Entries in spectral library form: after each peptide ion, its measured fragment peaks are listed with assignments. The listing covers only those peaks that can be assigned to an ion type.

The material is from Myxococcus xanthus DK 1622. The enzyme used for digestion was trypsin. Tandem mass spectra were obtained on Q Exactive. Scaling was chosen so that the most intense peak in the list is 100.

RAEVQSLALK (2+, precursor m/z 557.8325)
    84.082/23 imm(K-NH3)
    86.097/100 imm(L/I)
    101.072/7 imm(Q)
    112.087/6 imm(R-NH3)
    129.102/41 y(1)-H2O
    130.086/29 y(1)-NH3
    147.113/60 y(1)
    242.186/6 y(2)-H2O
    260.197/28 y(2)
    298.214/7 int LAL
    327.171/11 b(6)-H2O^2+
    331.234/15 y(3)
    336.176/9 b(6)^2+
    383.714/12 b(7)-H2O^2+
    584.318/8 b(5)
    653.332/10 b(6)-H2O
    671.348/23 b(6)
    756.433/8 a(7)
    784.432/18 b(7)
    827.473/17 a(8)
    855.467/53 b(8)
    940.561/16 a(9)
    968.552/20 b(9)
Reliability: 99%

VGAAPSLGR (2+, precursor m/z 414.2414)
    70.066/65 imm(P)
    72.082/100 imm(V)
    86.097/39 imm(L/I)
    129.102/37 a(2)
    143.118/21 int LG-CO
    157.097/31 b(2)
    169.097/8 int AP
    171.113/27 int LG
    175.119/24 y(1)
    228.134/30 b(3)
    265.158/17 y(5)^2+
    529.309/43 y(5)
    671.381/9 y(7)
Reliability: 99%

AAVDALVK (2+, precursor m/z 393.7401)
    72.082/100 imm(V)
    84.081/42 imm(K-NH3)
    86.097/79 imm(L/I)
    115.087/97 a(2)
    129.102/28 y(1)-H2O
    130.087/15 y(1)-NH3
    143.082/54 b(2)
    143.118/32 int AV-CO
    147.113/27 y(1)
    157.134/6 int AL-CO
    171.113/17 int AV
    185.129/7 int AL
    215.102/6 int VD
    246.181/22 y(2)
    286.140/20 int AVD
    300.156/19 int DAL
    359.266/4 y(3)
    399.224/16 int VDAL
    430.302/14 y(4)
    545.329/25 y(5)
    644.398/30 y(6)
    715.433/8 y(7)
Reliability: 99%